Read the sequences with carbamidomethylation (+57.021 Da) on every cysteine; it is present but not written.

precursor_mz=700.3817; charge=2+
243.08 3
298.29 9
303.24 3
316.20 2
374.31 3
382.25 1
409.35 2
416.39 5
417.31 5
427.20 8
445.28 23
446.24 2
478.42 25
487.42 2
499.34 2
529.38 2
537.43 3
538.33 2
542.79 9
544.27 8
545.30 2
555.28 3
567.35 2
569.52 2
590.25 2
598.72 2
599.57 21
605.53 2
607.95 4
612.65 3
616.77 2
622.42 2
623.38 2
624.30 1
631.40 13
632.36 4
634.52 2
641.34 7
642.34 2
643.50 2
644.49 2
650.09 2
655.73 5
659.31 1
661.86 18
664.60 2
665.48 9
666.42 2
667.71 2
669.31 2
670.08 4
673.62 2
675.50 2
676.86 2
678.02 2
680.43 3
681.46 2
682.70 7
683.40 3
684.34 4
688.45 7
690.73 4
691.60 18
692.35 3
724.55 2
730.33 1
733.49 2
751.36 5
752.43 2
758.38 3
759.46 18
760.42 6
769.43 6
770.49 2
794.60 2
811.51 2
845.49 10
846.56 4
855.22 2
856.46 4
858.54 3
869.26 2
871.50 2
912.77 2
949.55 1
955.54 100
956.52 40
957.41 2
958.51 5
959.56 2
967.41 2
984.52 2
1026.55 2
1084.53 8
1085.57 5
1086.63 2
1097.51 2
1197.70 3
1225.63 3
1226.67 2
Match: TTLEPVGASGLAQR
Reliability: 99%
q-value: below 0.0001
Measured neutral mass: 1398.749 Da
Stretches of unproven order: G7-A8, G10-L11
What each peak is: 298.29: b3-H2O | 303.24: y2 | 374.31: y3 | 417.31: a4 | 427.20: b4-H2O | 445.28: b4 | 446.24: b4 isotope | 478.42: y10++ | 542.79: y11++ | 544.27: y5 | 545.30: y5 isotope | 599.57: y12++ | 623.38: b6-H2O | 631.40: y6 | 632.36: y6 isotope | 641.34: b6 | 642.34: b6 isotope | 680.43: b7-H2O | 684.34: y7-H2O | 691.60: parent-H2O++ | 751.36: b8-H2O | 752.43: b8-H2O isotope | 759.46: y8 | 760.42: y8 isotope | 769.43: b8 | 770.49: b8 isotope | 856.46: b9 | 858.54: y9 | 955.54: y10 | 956.52: y10 isotope | 1084.53: y11 | 1085.57: y11 isotope | 1225.63: b13 | 1226.67: b13 isotope

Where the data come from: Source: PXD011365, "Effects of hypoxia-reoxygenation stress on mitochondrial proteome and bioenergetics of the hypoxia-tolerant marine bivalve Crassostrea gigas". Organism(s): Magallana gigas. Sample conditions: material: gill mitochondria; extract: phosphoprotein-enriched mitochondrial proteins. The digest was prepared with trypsin. Expect fragment mass errors of up to 0.5 m/z.